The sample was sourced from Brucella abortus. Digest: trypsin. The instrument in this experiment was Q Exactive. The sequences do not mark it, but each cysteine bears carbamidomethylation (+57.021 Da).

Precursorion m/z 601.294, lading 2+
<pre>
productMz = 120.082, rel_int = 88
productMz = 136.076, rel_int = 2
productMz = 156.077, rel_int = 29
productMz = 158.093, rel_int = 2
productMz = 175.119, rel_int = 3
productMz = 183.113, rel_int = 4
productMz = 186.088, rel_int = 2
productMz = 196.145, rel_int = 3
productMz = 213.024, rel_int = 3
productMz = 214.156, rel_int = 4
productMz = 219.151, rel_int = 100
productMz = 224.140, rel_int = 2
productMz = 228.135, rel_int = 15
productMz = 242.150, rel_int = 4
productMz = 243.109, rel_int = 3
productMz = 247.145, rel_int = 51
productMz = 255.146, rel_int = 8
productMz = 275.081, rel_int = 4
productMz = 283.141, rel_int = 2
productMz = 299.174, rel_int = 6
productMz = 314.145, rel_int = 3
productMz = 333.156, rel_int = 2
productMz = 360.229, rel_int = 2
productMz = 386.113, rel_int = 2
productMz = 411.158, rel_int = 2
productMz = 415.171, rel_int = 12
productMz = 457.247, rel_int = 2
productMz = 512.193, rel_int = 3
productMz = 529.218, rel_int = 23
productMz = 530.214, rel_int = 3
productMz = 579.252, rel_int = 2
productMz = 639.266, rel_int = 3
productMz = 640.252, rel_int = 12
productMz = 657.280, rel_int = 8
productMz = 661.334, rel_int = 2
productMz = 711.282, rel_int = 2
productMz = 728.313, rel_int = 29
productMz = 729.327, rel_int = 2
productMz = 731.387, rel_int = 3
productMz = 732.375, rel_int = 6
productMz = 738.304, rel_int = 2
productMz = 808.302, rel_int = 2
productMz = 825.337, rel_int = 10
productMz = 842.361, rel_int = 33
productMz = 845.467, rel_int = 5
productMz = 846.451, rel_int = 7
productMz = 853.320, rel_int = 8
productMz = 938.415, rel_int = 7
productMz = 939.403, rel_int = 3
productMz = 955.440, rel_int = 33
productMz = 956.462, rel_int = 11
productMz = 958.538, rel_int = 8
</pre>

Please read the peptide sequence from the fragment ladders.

Precursor m/z 601.294, charge 2+, neutral mass 1200.573 Da.

y ions in order from the C-terminus, measured from water plus a proton (19.018):
y1 156.077: +137.059 = H
y2 255.146: +99.069 = V
y3 415.171: +160.025 = C(+57.02)
y4 529.218: +114.047 = N
y5 657.280: +128.062 = Q
y6 728.313: +71.033 = A
y7 842.361: +114.048 = N
y8 955.440: +113.079 = L/I
Interval from the last y ion to the full peptide (MH+): 246.14 = a gap that may be F + V (this step gives no order)

b ladder from the N-terminus, baseline proton = 1.007:
b2 247.145: +246.138 = a gap that may be F + V (this step gives no order)
b3 360.229: +113.084 = L/I

What the steps support is [246.138]LNAQNCVH; they leave the rest open. I and L are not distinguished.

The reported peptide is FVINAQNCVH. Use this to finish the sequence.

246.138: FV, 246.137 by calculation
The whole peptide comes to 1200.571 Da, against 1200.573 measured.

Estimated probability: 0.99
Ion assignments:
| m/z | ion |
|---|---|
| 120.082 | immonium F |
| 156.077 | y1 |
| 158.093 | int. NA-CO |
| 186.088 | int. NA |
| 219.151 | a2 |
| 228.135 | int. IN |
| 243.109 | int. QN |
| 247.145 | b2 |
| 255.146 | y2 |
| 275.081 | int. NC |
| 299.174 | int. INA |
| 314.145 | int. NAQ |
| 360.229 | b3 |
| 415.171 | y3 |
| 457.247 | b4-NH3 |
| 512.193 | y4-NH3 |
| 529.218 | y4 |
| 640.252 | y5-NH3 |
| 657.280 | y5 |
| 711.282 | y6-NH3 |
| 728.313 | y6 |
| 825.337 | y7-NH3 |
| 842.361 | y7 |
| 938.415 | y8-NH3 |
| 955.440 | y8 |